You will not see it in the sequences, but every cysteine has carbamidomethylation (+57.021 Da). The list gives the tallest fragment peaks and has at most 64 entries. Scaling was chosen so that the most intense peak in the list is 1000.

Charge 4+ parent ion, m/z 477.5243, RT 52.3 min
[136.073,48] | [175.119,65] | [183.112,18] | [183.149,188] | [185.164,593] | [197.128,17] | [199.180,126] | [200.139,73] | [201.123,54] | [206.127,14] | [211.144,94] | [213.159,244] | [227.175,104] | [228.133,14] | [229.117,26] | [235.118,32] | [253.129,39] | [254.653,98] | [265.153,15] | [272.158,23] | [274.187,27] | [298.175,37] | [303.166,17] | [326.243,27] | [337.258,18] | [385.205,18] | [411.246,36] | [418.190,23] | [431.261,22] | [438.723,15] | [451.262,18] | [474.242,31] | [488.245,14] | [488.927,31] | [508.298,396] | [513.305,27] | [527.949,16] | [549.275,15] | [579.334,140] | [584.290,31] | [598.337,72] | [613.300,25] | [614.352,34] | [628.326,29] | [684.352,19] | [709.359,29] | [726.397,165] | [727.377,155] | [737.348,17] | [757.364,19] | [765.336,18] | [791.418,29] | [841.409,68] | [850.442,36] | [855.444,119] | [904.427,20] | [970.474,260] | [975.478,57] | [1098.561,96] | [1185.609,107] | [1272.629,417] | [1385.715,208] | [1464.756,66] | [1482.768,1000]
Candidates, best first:
1. VLIVPLSSKDEFAPHVR, near certain
Modifications: none; Molecular formula: C88H143N23O24; Calculated monoisotopic mass: 1906.0676 Da; Bonds covered: 15 of 16; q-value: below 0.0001; Source protein: glycine--tRNA ligase (SMACR_08842, A0A8S8ZGD1); Organism: Sordaria macrospora; Stretches of unproven order: V1-L2
Peak assignments: {"175.119": "y1", "183.112": "int. LS-H2O", "183.149": "int. PL-CO", "185.164": "a2", "197.128": "int. VP", "199.180": "int. LI-CO", "201.123": "int. LS", "206.127": "y3++", "211.144": "int. PL", "213.159": "b2", "227.175": "int. LI", "235.118": "int. PH", "254.653": "y4++", "274.187": "y2", "298.175": "int. PLS", "303.166": "int. SSK", "326.243": "b3", "385.205": "int. PLSS", "411.246": "y3", "418.190": "int. SSKD", "508.298": "y4", "513.305": "int. PLSSK", "527.949": "y14+++", "579.334": "y5", "628.326": "int. PLSSKD", "684.352": "y12-H2O++", "726.397": "y6", "791.418": "y14++", "855.444": "y7", "970.474": "y8", "1098.561": "y9", "1185.609": "y10", "1272.629": "y11", "1385.715": "y12", "1464.756": "y13-H2O", "1482.768": "y13"}

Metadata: Taxon: Sordaria macrospora. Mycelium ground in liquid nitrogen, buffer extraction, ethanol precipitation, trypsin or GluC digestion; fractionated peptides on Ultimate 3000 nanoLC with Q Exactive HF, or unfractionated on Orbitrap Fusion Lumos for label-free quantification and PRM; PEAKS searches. The sample: strain: R19027 (wild type); genotype: wild type; genome: PRJNA391581; material: mycelium; time: 7 days; medium: BMM liquid medium; method: trypsin digestion, pH 8. Proteins were subjected to digestion with trypsin.